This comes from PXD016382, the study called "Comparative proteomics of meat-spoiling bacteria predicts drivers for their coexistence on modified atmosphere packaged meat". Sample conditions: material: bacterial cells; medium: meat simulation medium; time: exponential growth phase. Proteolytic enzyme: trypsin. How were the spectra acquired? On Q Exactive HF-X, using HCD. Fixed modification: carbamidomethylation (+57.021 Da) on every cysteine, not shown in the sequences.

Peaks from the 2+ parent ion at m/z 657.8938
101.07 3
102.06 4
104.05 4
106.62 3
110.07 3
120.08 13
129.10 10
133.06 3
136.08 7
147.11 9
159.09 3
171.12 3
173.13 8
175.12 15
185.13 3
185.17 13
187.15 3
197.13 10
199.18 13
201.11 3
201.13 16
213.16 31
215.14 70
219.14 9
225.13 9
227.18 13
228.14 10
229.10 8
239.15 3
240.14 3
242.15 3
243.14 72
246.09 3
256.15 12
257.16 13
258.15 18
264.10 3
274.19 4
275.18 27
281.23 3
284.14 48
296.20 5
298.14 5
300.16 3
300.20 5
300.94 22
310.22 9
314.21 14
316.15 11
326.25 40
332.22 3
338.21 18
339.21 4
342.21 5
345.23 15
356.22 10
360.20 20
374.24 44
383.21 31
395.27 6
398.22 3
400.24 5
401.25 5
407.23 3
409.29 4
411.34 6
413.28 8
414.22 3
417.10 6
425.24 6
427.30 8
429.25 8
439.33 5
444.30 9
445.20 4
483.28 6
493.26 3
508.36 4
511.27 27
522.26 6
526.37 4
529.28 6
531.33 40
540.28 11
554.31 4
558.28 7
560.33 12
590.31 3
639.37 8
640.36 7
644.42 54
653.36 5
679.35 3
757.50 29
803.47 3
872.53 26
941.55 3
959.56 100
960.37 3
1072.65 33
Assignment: ELISDILSVAVR
Certainty: almost certain, 99%
Mass error: +13.4 ppm | Explained intensity: 54% | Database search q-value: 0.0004 | Taxon: Carnobacterium maltaromaticum | Precursor neutral mass: 1313.773 Da | Order taken from the database: E1-L2
Marked peaks:
102.06,a1
171.12,internal-VA
173.13,internal-IS-CO
175.12,y1
199.18,internal-LI-CO
201.13,internal-IS
215.14,a2
225.13,b2-H2O
227.18,internal-LI
240.14,internal-SVA-H2O
243.14,b2
257.16,y2-NH3
258.15,internal-SVA
274.19,y2
296.20,internal-LIS-H2O
298.14,internal-ISD-H2O
300.20,internal-LSV
314.21,internal-LIS
316.15,internal-ISD
338.21,b3-H2O
342.21,internal-DIL
345.23,y3
356.22,b3
413.28,internal-ILSV
425.24,b4-H2O
444.30,y4
531.33,y5
540.28,b5-H2O
558.28,b5
644.42,y6
653.36,b6-H2O
757.50,y7
872.53,y8
941.55,y9-H2O
959.56,y9
1072.65,y10